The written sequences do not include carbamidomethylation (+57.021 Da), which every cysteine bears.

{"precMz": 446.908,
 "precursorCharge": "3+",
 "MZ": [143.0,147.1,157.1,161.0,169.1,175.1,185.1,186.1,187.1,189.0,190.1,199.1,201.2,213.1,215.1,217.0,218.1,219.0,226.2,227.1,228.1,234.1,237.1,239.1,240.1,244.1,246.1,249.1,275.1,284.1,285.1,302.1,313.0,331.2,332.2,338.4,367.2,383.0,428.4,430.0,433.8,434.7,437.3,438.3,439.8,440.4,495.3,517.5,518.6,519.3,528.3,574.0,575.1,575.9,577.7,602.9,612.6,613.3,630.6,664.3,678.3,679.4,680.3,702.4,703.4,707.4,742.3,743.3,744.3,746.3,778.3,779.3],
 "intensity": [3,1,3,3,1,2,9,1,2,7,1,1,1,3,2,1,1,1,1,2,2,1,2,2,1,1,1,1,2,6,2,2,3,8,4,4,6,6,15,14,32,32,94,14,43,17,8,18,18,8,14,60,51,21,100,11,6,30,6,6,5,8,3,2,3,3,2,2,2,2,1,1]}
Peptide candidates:
1. IAVEAQNK[Label:13C(6)15N(2)]YER[Label:13C(6)15N(4)], highly likely, 90%
Modified residues: a heavy SILAC label on K8 and a heavy SILAC label on R11
Formula: C45[13C]12H93N11[15N]6O19
Calculated mass: 1337.7058 Da
Backbone bonds with an ion: 3 of 10
Protein match: Nucleoprotein TPR (TPR, P12270)
Observed mass: 1337.702 Da
Order not fixed by the main ion series: I1-V3, E4-A5, Q6-N7, K8-R11
Labelled peaks:
| m/z | ion |
|---|---|
| 157.1 | a2 |
| 185.1 | y1 or b2 |
| 284.1 | b3 |
| 428.4 | y6^2+ |
| 528.3 | y8^2+ |
| 577.7 | y9^2+ or b10^2+ |
| 613.3 | y4 |

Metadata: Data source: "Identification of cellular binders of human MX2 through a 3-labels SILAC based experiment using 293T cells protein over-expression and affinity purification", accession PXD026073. The sample material stems from Homo sapiens. The study searches for cellular proteins that bind the interferon-induced antiviral protein MX2 in human 293T cells. Tagged MX2, MX1, the MX2 R11-13A mutant, GFP or GFP fused to the MX2 amino-terminal domain, or empty vector were over-expressed in cells labelled by 3-plex SILAC, affinity purified, pooled and compared by binding protein ratios. The sample: strain: 293T; material: cell lysate; extract: streptavidin affinity purification. The enzyme used for digestion was trypsin. Instrument of acquisition: LTQ Orbitrap Velos. Expect fragment mass errors of up to 0.5 m/z.